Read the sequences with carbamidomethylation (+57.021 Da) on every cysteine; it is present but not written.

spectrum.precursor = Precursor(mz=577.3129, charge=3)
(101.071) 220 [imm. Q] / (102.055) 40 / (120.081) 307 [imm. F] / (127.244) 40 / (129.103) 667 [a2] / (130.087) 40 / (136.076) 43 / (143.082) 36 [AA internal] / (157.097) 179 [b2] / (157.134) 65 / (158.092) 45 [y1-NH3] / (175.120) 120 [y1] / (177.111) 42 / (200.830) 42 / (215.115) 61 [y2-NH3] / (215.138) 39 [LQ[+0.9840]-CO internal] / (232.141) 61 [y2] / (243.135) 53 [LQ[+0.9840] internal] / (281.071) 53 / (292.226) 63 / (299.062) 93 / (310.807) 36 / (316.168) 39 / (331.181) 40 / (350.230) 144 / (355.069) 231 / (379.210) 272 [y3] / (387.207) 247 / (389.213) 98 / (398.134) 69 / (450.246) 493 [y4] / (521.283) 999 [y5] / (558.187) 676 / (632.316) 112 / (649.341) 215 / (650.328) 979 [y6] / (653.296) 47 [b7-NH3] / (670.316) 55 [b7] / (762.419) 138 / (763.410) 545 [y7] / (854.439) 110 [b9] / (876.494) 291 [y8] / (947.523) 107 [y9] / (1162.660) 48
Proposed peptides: {"GVQGNDVIALLQ[+0.9840]AAFGR": "confident"}
Precursor error: +0.6 ppm
Matched intensity: 69%
Backbone bonds with an ion: 11 of 16
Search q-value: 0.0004
Precursor neutral mass: 1728.917 Da

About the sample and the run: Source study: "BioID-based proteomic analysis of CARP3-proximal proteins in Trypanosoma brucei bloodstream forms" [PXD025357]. Material from Trypanosoma brucei was analysed. Experimental condition: material: cells; time: bloodstream form. Cleaved with trypsin. The peptides were measured on Q Exactive. Peaks come from MaxQuant's processed lists, in which most multiply charged fragments are given as 1+.